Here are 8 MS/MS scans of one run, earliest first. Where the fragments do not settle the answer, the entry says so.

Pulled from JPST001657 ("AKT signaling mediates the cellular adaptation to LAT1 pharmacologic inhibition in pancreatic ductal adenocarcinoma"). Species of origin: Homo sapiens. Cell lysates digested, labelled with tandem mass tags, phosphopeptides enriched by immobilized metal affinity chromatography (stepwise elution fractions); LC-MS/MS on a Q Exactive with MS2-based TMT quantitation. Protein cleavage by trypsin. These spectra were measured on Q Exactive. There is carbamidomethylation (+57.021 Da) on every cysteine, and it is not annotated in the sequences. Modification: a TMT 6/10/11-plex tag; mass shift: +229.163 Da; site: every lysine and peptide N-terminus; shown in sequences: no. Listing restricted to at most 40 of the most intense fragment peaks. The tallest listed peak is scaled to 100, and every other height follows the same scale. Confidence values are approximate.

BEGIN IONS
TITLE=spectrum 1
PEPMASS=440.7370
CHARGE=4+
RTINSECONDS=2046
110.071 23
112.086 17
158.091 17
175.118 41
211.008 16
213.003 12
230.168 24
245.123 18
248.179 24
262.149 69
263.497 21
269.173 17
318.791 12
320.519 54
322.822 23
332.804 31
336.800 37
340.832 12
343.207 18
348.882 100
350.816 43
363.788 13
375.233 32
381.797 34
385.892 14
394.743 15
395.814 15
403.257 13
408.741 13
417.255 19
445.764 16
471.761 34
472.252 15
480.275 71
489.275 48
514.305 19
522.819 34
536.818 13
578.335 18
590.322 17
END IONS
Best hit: RRPGHGS[Phospho]LTNISR
Estimated confidence: confident, 99%
Competing matches: nothing close
Molecular formula: C67[13C]4H124N26[15N]O23P; Intensity explained: 42%; From protein: SLIT-ROBO Rho GTPase-activating protein 1 (SRGAP1, Q7Z6B7)
Assigned peaks:
ion	m/z
imm(H)	110.071
imm(R-NH3)	112.086
y1-NH3+	158.091
y1+	175.118
whole tag	230.168
y2-NH3+	245.123
y2+	262.149
y3+	375.233
b5-NH3++	408.741
b5++	417.255
b6++	445.764
y4-NH3+	472.252
b7-H3PO4++	480.275
y4+	489.275
b8-H3PO4++	536.818
y5+	590.322

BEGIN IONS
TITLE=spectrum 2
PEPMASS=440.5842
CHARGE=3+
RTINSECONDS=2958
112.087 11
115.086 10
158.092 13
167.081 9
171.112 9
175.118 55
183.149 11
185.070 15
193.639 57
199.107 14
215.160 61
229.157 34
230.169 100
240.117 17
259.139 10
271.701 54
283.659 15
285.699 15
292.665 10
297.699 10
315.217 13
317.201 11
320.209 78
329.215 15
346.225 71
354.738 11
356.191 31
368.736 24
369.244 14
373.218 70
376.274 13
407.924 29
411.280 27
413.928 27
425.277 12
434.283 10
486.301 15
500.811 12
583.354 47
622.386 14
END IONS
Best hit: RALS[Phospho]PLPTR
Estimated confidence: confident, 99%
Competing matches: nothing close
Molecular formula: C52[13C]4H100N16[15N]O17P; Intensity explained: 58%; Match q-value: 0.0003; From protein: Pleckstrin homology-like domain family B member 1 (PHLDB1, Q86UU1)
Assigned peaks:
ion	m/z
imm(R-NH3)	112.087
y1-NH3+	158.092
int(PT-CO)	171.112
y1+	175.118
b1++	193.639
int(PT)	199.107
b2++	229.157
whole tag	230.169
y2-NH3+	259.139
b3++	285.699
b4-H3PO4++	320.209
y3-NH3+	356.191
b5-H3PO4++	368.736
y3+	373.218
precursor-H3PO4+++	407.924
b6-H3PO4++	425.277
y4+	486.301
y5+	583.354

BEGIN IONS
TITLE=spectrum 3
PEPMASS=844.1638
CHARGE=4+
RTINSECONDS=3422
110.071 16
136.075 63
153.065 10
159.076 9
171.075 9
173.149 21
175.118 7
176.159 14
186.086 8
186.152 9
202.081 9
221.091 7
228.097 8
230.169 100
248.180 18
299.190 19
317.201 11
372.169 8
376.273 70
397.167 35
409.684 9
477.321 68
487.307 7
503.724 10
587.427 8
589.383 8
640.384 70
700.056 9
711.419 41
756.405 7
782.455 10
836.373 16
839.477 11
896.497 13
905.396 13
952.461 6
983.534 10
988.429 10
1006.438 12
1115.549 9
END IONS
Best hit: S[Phospho]PPSTGSTYGSSQKEESAASGGAAYTK
Estimated confidence: likely, 80%
Competing matches: SPPS[Phospho]TGSTYGSSQKEESAASGGAAYTK, unlikely, 5%
From protein: Thyroid hormone receptor-associated protein 3 (THRAP3, Q9Y2W1)
Assigned peaks under the best match:
ion	m/z
imm(Y)	136.075
int(TG)	159.076
int(GGA)	186.086
int(SGG)	202.081
int(YG)	221.091
whole tag	230.169
y1+	376.273
b1+	397.167
y2+	477.321
int(KE)	487.307
y3+	640.384
y4+	711.419
y5+	782.455
b6+	836.373
y6+	839.477
y7+	896.497
b7-H2O+	905.396
b14++	952.461
y8+	983.534
b8-H2O+	1006.438

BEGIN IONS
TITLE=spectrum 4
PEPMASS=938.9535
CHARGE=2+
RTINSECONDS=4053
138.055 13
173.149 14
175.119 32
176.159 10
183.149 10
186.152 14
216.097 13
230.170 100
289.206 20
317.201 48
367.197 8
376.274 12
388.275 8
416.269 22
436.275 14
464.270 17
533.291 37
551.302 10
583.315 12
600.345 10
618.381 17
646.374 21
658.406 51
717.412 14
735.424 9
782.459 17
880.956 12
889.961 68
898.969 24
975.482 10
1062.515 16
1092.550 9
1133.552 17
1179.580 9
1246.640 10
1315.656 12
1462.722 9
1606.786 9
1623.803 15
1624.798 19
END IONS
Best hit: SFS[Phospho]LASSSNSPISQR
Estimated confidence: confident, 99%
Competing matches: nothing close
Molecular formula: C73[13C]4H127N21[15N]O30P; Intensity explained: 63%; From protein: Oxysterol-binding protein-related protein 11 (OSBPL11, Q9BXB4)
Assigned peaks:
ion	m/z
y1+	175.119
int(SQ)	216.097
whole tag	230.170
a1+	289.206
b1+	317.201
a2+	436.275
b2+	464.270
b3-H3PO4+	533.291
y5-NH3+	583.315
y5+	600.345
b4-H3PO4+	646.374
b5-H3PO4+	717.412
precursor-H3PO4++	889.961
y9+	975.482
y10+	1062.515
b9-H3PO4+	1092.550
y11+	1133.552
b10-H3PO4+	1179.580
y12+	1246.640
y13-H3PO4+	1315.656
y14-H3PO4+	1462.722

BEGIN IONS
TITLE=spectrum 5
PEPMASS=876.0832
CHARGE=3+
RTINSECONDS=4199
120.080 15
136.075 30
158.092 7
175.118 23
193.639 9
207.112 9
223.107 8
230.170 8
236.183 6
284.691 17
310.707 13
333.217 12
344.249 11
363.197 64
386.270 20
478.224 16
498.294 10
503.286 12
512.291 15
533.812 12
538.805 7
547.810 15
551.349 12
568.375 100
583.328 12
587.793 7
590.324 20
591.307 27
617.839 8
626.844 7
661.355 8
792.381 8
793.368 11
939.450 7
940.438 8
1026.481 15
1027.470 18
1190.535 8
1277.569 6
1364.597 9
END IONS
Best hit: RLS[Phospho]PPSSSAASSYSFSDLNSTR
Estimated confidence: confident, 99%
Competing matches: nothing close
Molecular formula: C105[13C]4H174N30[15N]O42P; Intensity explained: 66%; From protein: Emerin (EMD, P50402)
Assigned peaks:
ion	m/z
imm(F)	120.080
imm(Y)	136.075
y1-NH3+	158.092
y1+	175.118
b1++	193.639
whole tag	230.170
b3-H3PO4++	284.691
b4-H3PO4++	333.217
y3+	363.197
b1+	386.270
b8-H3PO4++	512.291
b9-H3PO4++	547.810
b3-H3PO4+	568.375
b10-H3PO4++	583.328
b9-H2O++	587.793
y5+	590.324
b11-H3PO4++	626.844
y7+	792.381
y8+	939.450
y9+	1026.481

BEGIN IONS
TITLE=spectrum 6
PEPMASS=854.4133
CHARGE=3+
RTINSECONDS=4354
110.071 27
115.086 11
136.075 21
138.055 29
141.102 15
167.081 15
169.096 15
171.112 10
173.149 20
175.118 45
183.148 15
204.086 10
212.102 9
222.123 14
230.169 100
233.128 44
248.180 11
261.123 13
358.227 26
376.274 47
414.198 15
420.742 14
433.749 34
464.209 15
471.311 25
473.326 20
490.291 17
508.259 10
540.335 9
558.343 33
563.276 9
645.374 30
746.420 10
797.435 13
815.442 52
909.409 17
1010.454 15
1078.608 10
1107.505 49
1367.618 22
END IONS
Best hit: QLSSTS[Phospho]PLAPYPTSQMVSSDR
Estimated confidence: confident, 98%
Competing matches: nothing close
Molecular formula: C103[13C]4H175N27[15N]O40PS; Intensity explained: 63%; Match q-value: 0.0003; From protein: CREB-regulated transcription coactivator 3 (CRTC3, Q6UUV7)
Assigned peaks:
ion	m/z
imm(Y)	136.075
int(AP-CO)	141.102
int(AP)	169.096
y1+	175.118
whole tag	230.169
int(PY-CO)	233.128
int(PY)	261.123
b1+	358.227
int(PTSQ)	414.198
y4+	464.209
b2+	471.311
b3-H2O+	540.335
b3+	558.343
y5+	563.276
b4+	645.374
b5+	746.420
b6-H3PO4+	815.442
y8+	909.409
y9+	1010.454
y10+	1107.505
y12+	1367.618

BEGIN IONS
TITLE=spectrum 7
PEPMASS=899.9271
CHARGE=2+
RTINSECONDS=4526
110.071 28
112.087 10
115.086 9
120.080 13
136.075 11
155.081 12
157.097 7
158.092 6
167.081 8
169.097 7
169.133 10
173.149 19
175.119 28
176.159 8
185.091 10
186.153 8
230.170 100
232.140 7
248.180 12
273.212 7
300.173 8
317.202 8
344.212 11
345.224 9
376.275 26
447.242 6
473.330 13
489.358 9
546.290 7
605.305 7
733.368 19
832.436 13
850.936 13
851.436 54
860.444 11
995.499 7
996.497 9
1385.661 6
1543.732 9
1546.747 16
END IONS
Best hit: SGGSSQVYFMT[Phospho]LGR
Estimated confidence: probable, 85%
Competing matches: SGGSSQVY[Phospho]FMTLGR, unlikely, 15%
Molecular formula: C72[13C]4H121N19[15N]O26PS; Intensity explained: 43%; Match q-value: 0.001; From protein: Mitogen-activated protein kinase kinase kinase kinase 4 (MAP4K4, O95819)
Assigned peaks under the best match:
ion	m/z
imm(R-NH3)	112.087
imm(F)	120.080
imm(Y)	136.075
y1-NH3+	158.092
y1+	175.119
whole tag	230.170
y2+	232.140
b1+	317.202
y3+	345.224
b5+	605.305
b6+	733.368
b7+	832.436
precursor-H3PO4++	850.936
b8+	995.499

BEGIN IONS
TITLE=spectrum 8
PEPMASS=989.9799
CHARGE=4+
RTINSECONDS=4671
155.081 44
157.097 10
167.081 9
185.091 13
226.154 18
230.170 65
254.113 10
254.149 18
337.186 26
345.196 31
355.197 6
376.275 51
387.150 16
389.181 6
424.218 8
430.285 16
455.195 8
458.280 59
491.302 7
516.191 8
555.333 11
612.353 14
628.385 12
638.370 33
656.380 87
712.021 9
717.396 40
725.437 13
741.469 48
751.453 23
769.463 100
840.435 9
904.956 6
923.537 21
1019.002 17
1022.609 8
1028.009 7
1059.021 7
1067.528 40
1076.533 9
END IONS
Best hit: DLPTIPGVTSPSSDEPPMEASQSHLRNS[Phospho]PEDK
Estimated confidence: likely, 65%
Competing matches: DLPTIPGVTSPSSDEPPMEASQS[Phospho]HLRNSPEDK, unlikely, 15%; DLPTIPGVTSPSSDEPPMEAS[Phospho]QSHLRNSPEDK, unlikely, 10%
From protein: Eukaryotic translation initiation factor 4E-binding protein 1 (EIF4EBP1, Q13541)
Assigned peaks under the best match:
ion	m/z
int(PG)	155.081
int(GV)	157.097
int(SP-H2O)	167.081
int(SP)	185.091
whole tag	230.170
int(PGV)	254.149
b1+	345.196
int(PGVT)	355.197
y1+	376.275
int(PSSD)	387.150
a2+	430.285
int(EPPM)	455.195
b2+	458.280
y2+	491.302
int(PSSDE)	516.191
b3+	555.333
a4+	628.385
b4-H2O+	638.370
b4+	656.380
y4+	717.396
a5+	741.469
b5-H2O+	751.453
b5+	769.463
y13-H3PO4++	840.435
y14-H3PO4++	904.956
b7+	923.537
y16-H3PO4++	1019.002
b8+	1022.609
y17-H3PO4++	1067.528